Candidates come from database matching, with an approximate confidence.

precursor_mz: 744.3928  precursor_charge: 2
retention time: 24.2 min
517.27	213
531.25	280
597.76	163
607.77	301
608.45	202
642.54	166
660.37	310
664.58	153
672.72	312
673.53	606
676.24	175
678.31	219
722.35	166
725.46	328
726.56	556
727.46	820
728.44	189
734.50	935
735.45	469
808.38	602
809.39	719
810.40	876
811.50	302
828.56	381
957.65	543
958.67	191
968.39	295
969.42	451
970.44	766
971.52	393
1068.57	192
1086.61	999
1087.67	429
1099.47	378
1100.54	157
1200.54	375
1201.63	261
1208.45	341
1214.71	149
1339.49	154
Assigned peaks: {"517.27": "y5", "531.25": "b5", "607.77": "y11²⁺", "660.37": "b6", "664.58": "y12-H2O²⁺", "673.53": "y12²⁺", "727.46": "y7", "728.44": "y7 iso1", "828.56": "y8", "957.65": "y9", "958.67": "y9 iso1", "1068.57": "y10-H2O", "1086.61": "y10", "1087.67": "y10 iso1", "1214.71": "y11"}
Best hit: AAMKEETPLGLEAK (prob. 99%)
Chemical formula: C64H110N16O22S
Calculated mass: 1486.7701 Da
Precursor error: +0.6 ppm
Intensity explained: 37%
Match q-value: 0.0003
Stretches of unproven order: P8-L9, G10-K14

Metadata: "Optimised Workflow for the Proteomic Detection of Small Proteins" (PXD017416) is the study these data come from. Organism: Bacillus subtilis subsp. subtilis str. 168. Sample conditions: strain: 168 trp+; material: cells (intracellular proteins); extract: Arg-C digest; method: LTQ Orbitrap Elite, CID. The technique used to fragment the peptides was CID. Expect fragment mass errors of up to 0.5 m/z.